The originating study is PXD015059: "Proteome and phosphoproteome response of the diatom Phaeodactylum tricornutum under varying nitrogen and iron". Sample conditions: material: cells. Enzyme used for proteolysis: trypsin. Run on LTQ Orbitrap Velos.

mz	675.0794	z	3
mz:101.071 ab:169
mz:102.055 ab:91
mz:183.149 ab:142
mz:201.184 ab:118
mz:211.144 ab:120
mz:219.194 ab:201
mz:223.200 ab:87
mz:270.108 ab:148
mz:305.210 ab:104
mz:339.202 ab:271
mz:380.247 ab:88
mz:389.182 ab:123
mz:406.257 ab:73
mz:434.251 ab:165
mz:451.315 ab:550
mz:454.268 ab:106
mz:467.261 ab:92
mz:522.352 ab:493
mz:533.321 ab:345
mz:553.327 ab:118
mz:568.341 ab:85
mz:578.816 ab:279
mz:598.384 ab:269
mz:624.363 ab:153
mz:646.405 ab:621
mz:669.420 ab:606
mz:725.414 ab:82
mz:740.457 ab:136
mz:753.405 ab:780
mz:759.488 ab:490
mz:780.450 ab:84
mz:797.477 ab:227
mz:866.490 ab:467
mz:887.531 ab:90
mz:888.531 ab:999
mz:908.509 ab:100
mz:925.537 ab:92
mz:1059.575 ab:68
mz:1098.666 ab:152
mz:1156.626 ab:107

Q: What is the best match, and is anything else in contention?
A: [iTRAQ8plex]-EVLIEPLQQFAK[iTRAQ8plex]
Certainty: 90%

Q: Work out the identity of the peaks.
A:
- imm(Q), 101.071
- imm(E), 102.055
- internal-PL-CO, 183.149
- internal-PL, 211.144
- intact tag, 305.210
- internal-PLQ, 339.202
- a1, 406.257
- b1, 434.251
- y1, 451.315
- internal-PLQQ, 467.261
- y2, 522.352
- b2, 533.321
- y7++, 568.341
- b3, 646.405
- y3, 669.420
- b4, 759.488
- y4-NH3, 780.450
- y4, 797.477
- b5, 888.531
- y5-NH3, 908.509
- y5, 925.537
- b7, 1098.666